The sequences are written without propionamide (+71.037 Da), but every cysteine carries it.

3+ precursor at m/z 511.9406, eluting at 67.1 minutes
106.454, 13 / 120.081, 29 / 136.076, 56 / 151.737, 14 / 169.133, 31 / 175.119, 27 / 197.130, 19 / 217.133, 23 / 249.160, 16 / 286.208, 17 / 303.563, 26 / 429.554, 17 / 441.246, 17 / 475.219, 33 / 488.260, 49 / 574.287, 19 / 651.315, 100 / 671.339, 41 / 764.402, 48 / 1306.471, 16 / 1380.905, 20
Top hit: PVPFTEVLYNAQR
Certainty: 99%
Other candidates: none in contention
PTMs: none
Molecular formula: C71H108N18O20
Matched intensity: 74%
Bonds covered: 7 of 12
Protein: Protein HP-20 homolog (Q2KIT0)
Protein's organism: Bos taurus
Order not fixed by the main ion series: P1-V2, P3-F4, T5-E6, N10-Q12
Annotated peaks: y(1) = 175.119; y(4) = 488.260; y(5) = 651.315; y(6) = 764.402; b(2) = 197.130; b(4) = 441.246; b(6) = 671.339; a(2) = 169.133; PFTE internal = 475.219; PFTEV internal = 574.287; imm F = 120.081; imm Y = 136.076

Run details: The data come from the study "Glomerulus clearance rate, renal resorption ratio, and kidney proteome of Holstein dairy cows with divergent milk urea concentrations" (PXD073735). The origin of the sample is Bos taurus. Conditions of this sample: strain: German Holstein; material: kidney cortex and medulla; medium: total mixed ration, 15% crude protein. Cleaved with trypsin. Data acquired on Q Exactive HF.